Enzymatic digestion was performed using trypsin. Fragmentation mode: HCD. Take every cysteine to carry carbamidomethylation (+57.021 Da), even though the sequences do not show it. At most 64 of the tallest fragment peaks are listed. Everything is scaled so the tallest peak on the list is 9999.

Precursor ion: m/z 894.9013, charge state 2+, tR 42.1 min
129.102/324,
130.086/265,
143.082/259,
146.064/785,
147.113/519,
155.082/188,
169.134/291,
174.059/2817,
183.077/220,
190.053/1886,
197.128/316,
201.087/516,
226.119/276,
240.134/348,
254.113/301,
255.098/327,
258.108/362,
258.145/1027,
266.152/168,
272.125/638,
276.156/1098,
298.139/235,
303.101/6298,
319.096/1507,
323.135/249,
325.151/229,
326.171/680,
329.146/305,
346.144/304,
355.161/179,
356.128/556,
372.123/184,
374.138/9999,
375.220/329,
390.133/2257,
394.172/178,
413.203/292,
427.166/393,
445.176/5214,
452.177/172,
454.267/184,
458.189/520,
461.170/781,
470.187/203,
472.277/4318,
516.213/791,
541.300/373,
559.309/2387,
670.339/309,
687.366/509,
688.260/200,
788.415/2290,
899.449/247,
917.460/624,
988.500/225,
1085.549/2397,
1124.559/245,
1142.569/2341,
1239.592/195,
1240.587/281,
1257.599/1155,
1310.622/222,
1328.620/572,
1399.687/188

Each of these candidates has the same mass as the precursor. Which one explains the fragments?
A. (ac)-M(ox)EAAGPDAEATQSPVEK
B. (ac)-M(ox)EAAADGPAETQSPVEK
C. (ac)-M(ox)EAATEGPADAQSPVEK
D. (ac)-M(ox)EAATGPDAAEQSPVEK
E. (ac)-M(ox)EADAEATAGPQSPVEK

Answer: B

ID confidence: secure, 99%
Fragment ions: [(129.102, "y_1-18"), (130.086, "y_1-17"), (143.082, "internal AA"), (147.113, "y_1"), (155.082, "internal GP"), (169.134, "internal PV-28"), (183.077, "internal EA-18"), (190.053, "b_1"), (197.128, "internal PV"), (201.087, "internal EA"), (226.119, "internal GPA"), (254.113, "internal EAA-18"), (255.098, "b_2-64"), (258.108, "internal AAD"), (258.145, "y_2-18"), (272.125, "internal EAA"), (276.156, "y_2"), (298.139, "internal PAE"), (319.096, "b_2"), (326.171, "internal PVE"), (329.146, "internal AAAD"), (355.161, "internal GPAE"), (372.123, "b_3-18"), (375.220, "y_3"), (390.133, "b_3"), (413.203, "internal SPVE"), (454.267, "y_4-18"), (461.170, "b_4"), (472.277, "y_4"), (541.300, "y_5-18"), (559.309, "y_5"), (670.339, "y_6-17"), (687.366, "y_6"), (788.415, "y_7"), (899.449, "y_8-18"), (917.460, "y_8"), (988.500, "y_9"), (1085.549, "y_10"), (1124.559, "y_11-18"), (1142.569, "y_11"), (1239.592, "y_12-18"), (1240.587, "y_12-18 iso1"), (1257.599, "y_12"), (1310.622, "y_13-18")]